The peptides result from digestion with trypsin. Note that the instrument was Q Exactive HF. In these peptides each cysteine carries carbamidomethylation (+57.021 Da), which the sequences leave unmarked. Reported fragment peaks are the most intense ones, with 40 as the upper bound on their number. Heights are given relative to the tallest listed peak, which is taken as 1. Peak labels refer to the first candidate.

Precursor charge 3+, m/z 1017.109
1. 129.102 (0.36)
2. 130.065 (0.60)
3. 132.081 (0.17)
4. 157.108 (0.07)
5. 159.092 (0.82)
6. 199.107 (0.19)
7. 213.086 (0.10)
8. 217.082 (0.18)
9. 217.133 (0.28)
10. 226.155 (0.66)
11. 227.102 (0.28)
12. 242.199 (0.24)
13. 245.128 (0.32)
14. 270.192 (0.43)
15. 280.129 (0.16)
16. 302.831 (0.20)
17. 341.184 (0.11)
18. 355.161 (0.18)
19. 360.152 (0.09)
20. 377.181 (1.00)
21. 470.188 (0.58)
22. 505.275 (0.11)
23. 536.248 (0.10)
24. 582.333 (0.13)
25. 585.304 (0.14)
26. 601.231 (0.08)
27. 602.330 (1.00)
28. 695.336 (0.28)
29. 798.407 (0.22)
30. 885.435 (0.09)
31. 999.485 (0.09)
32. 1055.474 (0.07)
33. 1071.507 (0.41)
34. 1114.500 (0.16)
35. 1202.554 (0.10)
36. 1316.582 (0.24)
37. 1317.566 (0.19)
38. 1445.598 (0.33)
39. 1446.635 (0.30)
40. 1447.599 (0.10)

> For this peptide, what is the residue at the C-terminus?
That is asparagine (N).

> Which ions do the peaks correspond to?
y2 (280.129), y3 (377.181), y4 (505.275), y5 (602.330), y9 (1071.507), y9^2 (536.248), y10 (1202.554), b2 (270.192), b5 (582.333), b7 (798.407), b8 (885.435), b9 (999.485), b10 (1114.500), b12 (1316.582), b13 (1445.598), y3-NH3 (360.152), y5-NH3 (585.304), a2 (242.199), internal-PE-CO (199.107), internal-DP (213.086), internal-SE (217.082), internal-PF-CO (217.133), internal-PK (226.155), internal-PE (227.102), internal-PF (245.128), internal-PEQ (355.161), internal-PEQD (470.188), internal-PEQDPK (695.336), immonium W (159.092)

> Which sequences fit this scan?
RIPSQSESNDSDEWSEMPEQDPKPFN
Confidence: 99%

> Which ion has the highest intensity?
m/z 377.181 is identified as y3, representing the last 3 residues (PFN), charge 1+.

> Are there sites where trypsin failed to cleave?
No cut occurred after R1, so the count is 1.

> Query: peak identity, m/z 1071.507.
At m/z 1071.507: y9, corresponding to the last 9 residues (PEQDPKPFN), charge 1+.

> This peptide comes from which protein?
DNA gyrase inhibitor YacG (yacG, B4F0Z6, Proteus mirabilis), residues 46 to 71.